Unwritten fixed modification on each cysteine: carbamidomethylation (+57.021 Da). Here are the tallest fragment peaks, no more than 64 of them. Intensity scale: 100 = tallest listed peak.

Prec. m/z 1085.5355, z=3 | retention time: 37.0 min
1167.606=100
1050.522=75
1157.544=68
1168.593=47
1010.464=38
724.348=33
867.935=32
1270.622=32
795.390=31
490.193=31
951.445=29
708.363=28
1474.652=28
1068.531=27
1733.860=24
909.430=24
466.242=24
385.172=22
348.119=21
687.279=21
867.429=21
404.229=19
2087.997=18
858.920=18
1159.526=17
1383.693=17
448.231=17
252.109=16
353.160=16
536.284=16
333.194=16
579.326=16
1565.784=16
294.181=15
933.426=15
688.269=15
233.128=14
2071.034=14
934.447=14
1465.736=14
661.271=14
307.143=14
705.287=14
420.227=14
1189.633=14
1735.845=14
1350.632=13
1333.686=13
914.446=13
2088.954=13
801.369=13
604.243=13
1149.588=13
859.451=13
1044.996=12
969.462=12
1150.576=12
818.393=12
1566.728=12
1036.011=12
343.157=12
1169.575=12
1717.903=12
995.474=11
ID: NHTIIESSSVVPYNDNTLLFTNAGMNQFK
Confidence: confident
Elemental formula: C143H220N38O47S | Monoisotopic mass: 3253.5714 Da | Precursor error: +4.1 ppm | Bond coverage: 18 of 28 | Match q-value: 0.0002 | Measured neutral mass: 3253.585 Da | Order taken from the database: N1-H2, P12-Y13, N14-T17, N22-A23, G24-M25, N26-Q27, F28-K29
Annotated peaks: 1167.61 b11, 1050.52 b10-H2O, 1157.54 y10, 1010.46 y9, 724.35 y6, 1270.62 y11, 795.39 b7, 490.19 internal-PYND, 951.45 b9-H2O, 708.36 b6, 1068.53 b10, 909.43 y8, 466.24 b4, 404.23 y3-H2O, 2088.00 y18, 1383.69 y12, 448.23 b4-H2O, 252.11 b2, 353.16 b3, 536.28 y4, 579.33 b5, 294.18 y2, 705.29 internal-PYNDNT, 914.45 y16^2, 1149.59 b11-H2O, 969.46 b9, 1150.58 b11-NH3

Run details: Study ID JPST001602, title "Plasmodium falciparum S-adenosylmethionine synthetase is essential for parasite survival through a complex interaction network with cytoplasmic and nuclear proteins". Conditions of this sample: organism: Plasmodium falciparum; strain: NF54; extract: streptavidin pull-down of biotinylated proteins; method: nanoLC-MS/MS Orbitrap Exploris 480 DDA positive mode. Enzyme: trypsin. Fragmentation was carried out by HCD.